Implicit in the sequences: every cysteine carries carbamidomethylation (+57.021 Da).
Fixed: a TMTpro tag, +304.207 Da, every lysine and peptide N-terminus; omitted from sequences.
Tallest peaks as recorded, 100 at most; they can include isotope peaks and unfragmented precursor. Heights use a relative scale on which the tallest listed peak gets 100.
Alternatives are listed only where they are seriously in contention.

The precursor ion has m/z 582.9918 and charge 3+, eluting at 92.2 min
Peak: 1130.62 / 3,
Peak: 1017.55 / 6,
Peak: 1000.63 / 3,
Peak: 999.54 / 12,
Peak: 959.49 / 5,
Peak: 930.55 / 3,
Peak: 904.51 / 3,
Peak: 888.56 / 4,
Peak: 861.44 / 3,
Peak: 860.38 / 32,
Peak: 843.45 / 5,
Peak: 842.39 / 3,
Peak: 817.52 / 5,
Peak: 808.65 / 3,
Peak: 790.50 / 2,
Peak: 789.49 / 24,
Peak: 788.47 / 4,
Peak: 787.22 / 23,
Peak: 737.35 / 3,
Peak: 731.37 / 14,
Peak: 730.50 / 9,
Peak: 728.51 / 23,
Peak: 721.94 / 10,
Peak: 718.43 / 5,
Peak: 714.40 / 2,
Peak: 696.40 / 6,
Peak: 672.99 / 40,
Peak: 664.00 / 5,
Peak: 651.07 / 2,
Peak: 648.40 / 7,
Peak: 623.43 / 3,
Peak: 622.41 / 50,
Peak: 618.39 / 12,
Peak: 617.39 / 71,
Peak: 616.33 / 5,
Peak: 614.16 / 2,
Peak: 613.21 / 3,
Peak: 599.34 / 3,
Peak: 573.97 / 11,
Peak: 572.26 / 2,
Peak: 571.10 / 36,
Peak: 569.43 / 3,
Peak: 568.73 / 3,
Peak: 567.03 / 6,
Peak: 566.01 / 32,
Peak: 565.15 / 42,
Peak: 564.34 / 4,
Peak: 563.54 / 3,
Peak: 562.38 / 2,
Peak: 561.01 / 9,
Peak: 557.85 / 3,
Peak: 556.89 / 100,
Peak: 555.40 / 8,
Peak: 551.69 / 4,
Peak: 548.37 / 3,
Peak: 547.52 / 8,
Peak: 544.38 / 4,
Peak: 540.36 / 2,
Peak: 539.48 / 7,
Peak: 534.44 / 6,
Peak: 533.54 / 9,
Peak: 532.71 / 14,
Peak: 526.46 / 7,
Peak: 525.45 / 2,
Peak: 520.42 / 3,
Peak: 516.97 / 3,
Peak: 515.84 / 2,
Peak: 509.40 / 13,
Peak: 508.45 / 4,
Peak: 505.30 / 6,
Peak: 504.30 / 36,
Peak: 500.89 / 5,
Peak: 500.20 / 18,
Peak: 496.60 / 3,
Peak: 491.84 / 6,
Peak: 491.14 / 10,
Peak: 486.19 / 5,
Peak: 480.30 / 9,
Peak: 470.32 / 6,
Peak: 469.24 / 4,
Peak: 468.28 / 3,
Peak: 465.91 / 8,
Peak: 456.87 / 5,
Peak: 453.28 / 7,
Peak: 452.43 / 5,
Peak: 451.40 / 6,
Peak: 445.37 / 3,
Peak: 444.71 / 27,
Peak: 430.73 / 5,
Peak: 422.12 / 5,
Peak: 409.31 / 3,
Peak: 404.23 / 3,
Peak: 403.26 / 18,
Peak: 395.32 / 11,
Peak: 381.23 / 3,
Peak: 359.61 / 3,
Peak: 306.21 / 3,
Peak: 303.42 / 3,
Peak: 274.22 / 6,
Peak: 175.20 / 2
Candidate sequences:
  YLDFSSIITEVR, 0.99
PTMs: only the fixed ones
Formula: C74[13C]7H128N16[15N]2O24
Monoisotopic mass: 1745.9524 Da
Error: +0.6 ppm
Explained intensity: 47%
Bond coverage: 10 of 11
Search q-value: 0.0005
Source protein: Keratin, type II cytoskeletal 78 (KRT78, Q8N1N4)
Residues: 275-286
Organism: Homo sapiens
Neutral mass: 1745.954 Da
Order not fixed by the main ion series: L2-D3
What each peak is: y1 = 175.20; y2 = 274.22; y3 = 403.26; y3 isotope = 404.23; b1 = 468.28; b6-H2O²⁺ = 500.20; y4 = 504.30; y4 isotope = 505.30; b6²⁺ = 509.40; b7-H2O²⁺ = 556.89; y5 = 617.39; y5 isotope = 618.39; b8²⁺ = 622.41; b9²⁺ = 672.99; b3 = 696.40; b10-H2O²⁺ = 728.51; y6 = 730.50; b11²⁺ = 787.22; y7 = 817.52; b4 = 843.45; y8 = 904.51; b5 = 930.55; b6-H2O = 999.54; b6-H2O isotope = 1000.63; b6 = 1017.55; b7 = 1130.62

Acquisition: Organism(s): Homo sapiens. Experimental condition: material: retina (macular punch inferior to fovea); mixed in multiplex: post-mortem interval 12 h and 18 h, 7 donors; fraction: high pH fraction 30% acetonitrile. Proteins were proteolysed with trypsin. Instrument: Orbitrap Eclipse, CID. Fragments were measured at unit resolution, so match them within 0.5 m/z.